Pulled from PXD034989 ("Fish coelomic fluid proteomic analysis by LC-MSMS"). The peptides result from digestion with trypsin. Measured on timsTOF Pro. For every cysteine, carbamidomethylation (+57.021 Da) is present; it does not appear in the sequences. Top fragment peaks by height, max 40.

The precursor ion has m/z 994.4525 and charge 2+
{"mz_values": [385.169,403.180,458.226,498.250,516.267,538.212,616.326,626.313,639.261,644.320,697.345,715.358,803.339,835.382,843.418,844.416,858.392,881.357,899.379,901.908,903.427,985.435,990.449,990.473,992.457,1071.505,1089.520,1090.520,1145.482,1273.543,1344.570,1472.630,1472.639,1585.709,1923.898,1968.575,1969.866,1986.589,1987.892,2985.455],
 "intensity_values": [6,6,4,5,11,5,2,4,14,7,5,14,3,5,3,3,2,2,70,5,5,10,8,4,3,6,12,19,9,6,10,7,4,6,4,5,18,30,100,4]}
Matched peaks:
538.212,y4
639.261,y5 +T
899.379,y7 +PY
1145.482,y9 +M[+15.9949]V
1273.543,y10 +Q
1344.570,y11 +A
1472.639,y12 +Q
1585.709,y13 +L
403.180,b4
516.267,b5 +L
644.320,b6 +Q
715.358,b7 +A
843.418,b8 +Q
990.449,b9 +M[+15.9949]
1089.520,b10 +V
835.382,y7-CH4SO
881.357,y7-H2O
385.169,b4-H2O
498.250,b5-H2O
626.313,b6-H2O
697.345,b7-H2O
1071.505,b10-H2O
616.326,a6
985.435,p-H2O 2+
1987.892,p
458.226,internal SELQ
First choice: SVSELQAQM[+15.9949]VPYTDEM[+15.9949]K (0.99)
Chemical formula: C83H134N20O32S2; Calculated monoisotopic mass: 1986.8914 Da; Mass error: -0.5 ppm; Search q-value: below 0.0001; Protein match: Apolipoprotein A-IV (LOC116047179, A0A8C9X325); Protein positions: 167-183; Measured neutral mass: 1986.890 Da; Order not shown by the fragments: S1-E4, P11-Y12, D14-K17